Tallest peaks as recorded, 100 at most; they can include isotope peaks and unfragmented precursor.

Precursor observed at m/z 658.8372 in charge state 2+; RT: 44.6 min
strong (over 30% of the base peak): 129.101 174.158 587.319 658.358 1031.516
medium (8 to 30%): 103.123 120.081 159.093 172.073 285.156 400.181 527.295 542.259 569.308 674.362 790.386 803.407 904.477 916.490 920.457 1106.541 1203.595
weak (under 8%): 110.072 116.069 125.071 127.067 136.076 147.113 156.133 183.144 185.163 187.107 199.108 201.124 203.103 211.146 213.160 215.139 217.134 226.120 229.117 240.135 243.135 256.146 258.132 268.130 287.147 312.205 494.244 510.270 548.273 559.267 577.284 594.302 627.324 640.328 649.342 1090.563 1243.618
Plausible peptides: {"NGLDIEFPGPTR with an M+1 precursor": "90%"}
Modifications: none; Formula: C58H90N16O19; Bond coverage: 6 of 11
Annotation:
- 120.081: imm(F)
- 172.073: b(2)+
- 268.130: b(3)-NH3+
- 285.156: b(3)+
- 400.181: b(4)+
- 510.270: y(5)-NH3+
- 527.295: y(5)+
- 674.362: y(6)+
- 803.407: y(7)+
- 916.490: y(8)+
- 1031.516: y(9)+

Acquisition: Digestion protease: trypsin.